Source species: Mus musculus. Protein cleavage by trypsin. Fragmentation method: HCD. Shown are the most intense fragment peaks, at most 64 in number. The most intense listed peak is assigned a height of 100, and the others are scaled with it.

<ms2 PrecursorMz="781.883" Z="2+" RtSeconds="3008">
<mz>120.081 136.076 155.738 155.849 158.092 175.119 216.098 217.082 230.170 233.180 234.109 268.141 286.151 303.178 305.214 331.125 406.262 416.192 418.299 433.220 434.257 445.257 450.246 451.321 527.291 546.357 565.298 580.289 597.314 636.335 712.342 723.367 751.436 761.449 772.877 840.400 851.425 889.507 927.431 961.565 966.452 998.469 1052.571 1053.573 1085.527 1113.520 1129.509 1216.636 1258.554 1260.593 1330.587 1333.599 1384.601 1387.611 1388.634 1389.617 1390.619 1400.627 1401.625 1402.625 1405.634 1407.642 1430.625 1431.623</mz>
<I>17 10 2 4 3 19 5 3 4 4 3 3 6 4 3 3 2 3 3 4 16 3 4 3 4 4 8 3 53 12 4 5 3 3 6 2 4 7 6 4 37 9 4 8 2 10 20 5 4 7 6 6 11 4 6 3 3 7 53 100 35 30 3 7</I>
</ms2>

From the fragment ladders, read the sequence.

The precursor sits at m/z 781.883 with charge 2+, so the neutral mass is 1561.751 Da.

The y ions, taken from the C-terminus, build up from water plus a proton (19.018):
y1 175.119: +156.101 = R
y2 303.178: +128.059 = Q
y3 450.246: +147.068 = F
y4 597.314: +147.068 = F
y5 712.342: +115.028 = D
y6 840.400: +128.058 = Q
y7 927.431: +87.031 = S
y8 998.469: +71.038 = A
y9 1129.509: +131.040 = M
Interval from the last y ion to the full peptide (MH+): 433.25 = E with the terminal +304.21

b series, read from the N-terminus, starting from a proton (1.007):
b1 434.257: +433.250 = E with the terminal +304.21
b2 565.298: +131.041 = M
b3 636.335: +71.037 = A
b4 723.367: +87.032 = S
b5 851.425: +128.058 = Q
b6 966.452: +115.027 = D
b7 1113.520: +147.068 = F
b8 1260.593: +147.073 = F
From the last b ion up to MH+ less water: 284.16 = tentatively Q + R, order unknown

Match = (tmtpro)-EMASQDFFQR, mass (calc.) = 1561.752 Da.

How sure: very strong, 99%
Fragment annotation:
y4+	597.314
b6+	966.452
y9+	1129.509
y1+	175.119
imm(F)	120.081
b1+	434.257
b3+	636.335
b7+	1113.520
y8+	998.469
b2+	565.298
b8+	1260.593
y2-NH3+	286.151
y7+	927.431
precursor-H2O++	772.877
b4+	723.367
int. SQ	216.098
b5+	851.425
y5+	712.342
y3+	450.246
y2+	303.178
y3-NH3+	433.220
y1-NH3+	158.092
cleaved tag	305.214
int. SQD	331.125
y4-NH3+	580.289
a1+	406.262
y6+	840.400
a7+	1085.527